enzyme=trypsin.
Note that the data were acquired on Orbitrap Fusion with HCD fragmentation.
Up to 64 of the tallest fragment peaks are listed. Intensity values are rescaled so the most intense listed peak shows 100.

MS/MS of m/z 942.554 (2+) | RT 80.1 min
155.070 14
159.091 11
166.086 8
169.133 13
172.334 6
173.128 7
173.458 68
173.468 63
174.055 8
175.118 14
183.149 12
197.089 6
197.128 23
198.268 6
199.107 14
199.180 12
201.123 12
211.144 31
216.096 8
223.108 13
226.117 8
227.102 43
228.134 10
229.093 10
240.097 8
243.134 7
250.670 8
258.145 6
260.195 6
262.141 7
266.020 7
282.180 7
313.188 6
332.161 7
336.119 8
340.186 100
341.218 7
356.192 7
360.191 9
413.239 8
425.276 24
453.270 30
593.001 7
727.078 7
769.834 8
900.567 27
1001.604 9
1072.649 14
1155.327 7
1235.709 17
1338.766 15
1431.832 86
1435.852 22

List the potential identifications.
IPEIPVYATPFALALIR, probability 99%

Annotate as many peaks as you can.
| m/z | ion |
|---|---|
| 175.118 | y1 |
| 183.149 | a2 |
| 211.144 | b2 |
| 340.186 | b3 |
| 360.191 | internal-PVY |
| 425.276 | a4 |
| 453.270 | b4 |
| 900.567 | y8 |
| 1001.604 | y9 |
| 1072.649 | y10 |
| 1235.709 | y11 |
| 1431.832 | y13 |

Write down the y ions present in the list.
y1, y8, y9, y10, y11 and y13.